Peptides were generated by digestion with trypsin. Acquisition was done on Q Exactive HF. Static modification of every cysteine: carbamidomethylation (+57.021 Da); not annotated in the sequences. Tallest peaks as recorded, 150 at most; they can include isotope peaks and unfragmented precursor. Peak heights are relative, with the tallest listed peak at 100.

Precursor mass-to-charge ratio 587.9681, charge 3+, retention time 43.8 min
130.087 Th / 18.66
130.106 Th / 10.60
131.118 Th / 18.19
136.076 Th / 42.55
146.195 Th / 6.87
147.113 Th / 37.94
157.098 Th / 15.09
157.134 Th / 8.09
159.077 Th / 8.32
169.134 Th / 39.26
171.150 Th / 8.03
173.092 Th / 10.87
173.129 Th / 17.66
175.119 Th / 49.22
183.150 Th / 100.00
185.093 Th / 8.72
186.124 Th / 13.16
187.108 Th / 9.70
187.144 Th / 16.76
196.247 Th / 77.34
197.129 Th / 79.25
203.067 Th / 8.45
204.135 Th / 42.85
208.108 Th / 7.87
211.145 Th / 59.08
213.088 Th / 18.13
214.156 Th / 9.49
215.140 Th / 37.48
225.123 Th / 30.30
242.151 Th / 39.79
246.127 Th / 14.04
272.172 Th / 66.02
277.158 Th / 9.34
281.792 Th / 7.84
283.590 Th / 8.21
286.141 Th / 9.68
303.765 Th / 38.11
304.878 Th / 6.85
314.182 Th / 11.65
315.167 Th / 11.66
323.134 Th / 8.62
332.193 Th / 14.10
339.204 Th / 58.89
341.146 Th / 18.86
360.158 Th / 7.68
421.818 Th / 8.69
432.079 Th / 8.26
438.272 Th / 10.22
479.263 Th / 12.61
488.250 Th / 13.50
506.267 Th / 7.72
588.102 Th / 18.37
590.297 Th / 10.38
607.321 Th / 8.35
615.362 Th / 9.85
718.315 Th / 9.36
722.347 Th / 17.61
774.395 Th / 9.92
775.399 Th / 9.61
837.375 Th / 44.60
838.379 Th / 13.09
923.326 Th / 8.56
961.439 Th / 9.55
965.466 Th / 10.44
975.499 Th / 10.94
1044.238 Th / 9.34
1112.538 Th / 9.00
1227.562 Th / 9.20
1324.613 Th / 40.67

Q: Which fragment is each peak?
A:
  147.113 y1
  204.135 y2
  332.193 y3
  479.263 y4
  607.321 y5
  722.347 y6
  837.375 y7
  965.466 y8
  1112.538 y9
  1227.562 y10
  1324.613 y11
  197.129 b2
  438.272 b4
  130.087 y1-NH3
  186.124 y2-H2O
  187.108 y2-NH3
  314.182 y3-H2O
  315.167 y3-NH3
  590.297 y5-NH3
  169.134 a2
  339.204 int(PLQ)
  341.146 int(QPD)
  360.158 int(PDF)
  488.250 int(PDFK)
  838.379 y7 13C

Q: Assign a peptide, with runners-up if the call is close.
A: VPLQPDFKDDQFQGK 99%